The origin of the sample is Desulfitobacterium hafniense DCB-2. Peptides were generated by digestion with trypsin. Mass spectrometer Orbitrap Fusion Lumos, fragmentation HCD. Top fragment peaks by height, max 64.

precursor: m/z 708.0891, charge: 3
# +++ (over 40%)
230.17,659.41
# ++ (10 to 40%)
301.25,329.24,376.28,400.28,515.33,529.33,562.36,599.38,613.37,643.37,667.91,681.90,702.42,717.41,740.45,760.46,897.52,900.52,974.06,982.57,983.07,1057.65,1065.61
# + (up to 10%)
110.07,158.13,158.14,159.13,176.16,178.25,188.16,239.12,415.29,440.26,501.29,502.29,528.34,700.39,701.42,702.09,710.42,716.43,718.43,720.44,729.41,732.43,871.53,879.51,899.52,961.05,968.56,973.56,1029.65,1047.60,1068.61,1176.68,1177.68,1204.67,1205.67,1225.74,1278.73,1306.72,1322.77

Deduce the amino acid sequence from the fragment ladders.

Precursor neutral mass is 2121.245 Da (m/z 708.0891, charge state 3+).

y series, reading in from the C-terminus, initial value water plus a proton (19.018):
y1 376.28: +357.26 = K(+229.16)
y2 562.36: +186.08 = W
y3 659.41: +97.05 = P
y4 760.46: +101.05 = T
y5 897.52: +137.06 = H
y6 968.56: +71.04 = A
y7 1065.61: +97.05 = P
Step from the last y ion to MH+: 1056.64 = residues left unassigned

Reading the b ions from the N-terminus, with a proton (1.007) as the start:
b1 329.24: +328.23 = V with the terminal +229.16
b2 400.28: +71.04 = A
b3 528.34: +128.06 = Q
b4 643.37: +115.03 = D
b5 700.39: +57.02 = G
b6 1057.65: +357.26 = K(+229.16)
b8 1225.74: +168.09 = a gap, perhaps A + P

[+229.1629]-VAQDGK[+229.1629]PAHTPWK[+229.1629] is the matched peptide, and its calculated mass is 2121.230 Da.

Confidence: almost certain, 99%
Peaks accounted for: 659.41 [y3], 230.17 [intact tag], 643.37 [b4], 376.28 [y1], 760.46 [y4], 329.24 [b1], 1065.61 [y7], 529.33 [b6++], 301.25 [a1], 681.90 [b9++], 562.36 [y2], 613.37 [b8++], 702.42 [prec-NH3+++], 897.52 [y5], 740.45 [y9++], 400.28 [b2], 1057.65 [b6], 415.29 [int GK[+229.1629]], 528.34 [b3], 110.07 [immonium H], 700.39 [b5], 1029.65 [a6], 702.09 [prec-H2O+++], 879.51 [y5-H2O], 1047.60 [y7-H2O], 732.43 [b10++], 440.26 [y5-H2O++], 968.56 [y6], 239.12 [int HT], 1225.74 [b8]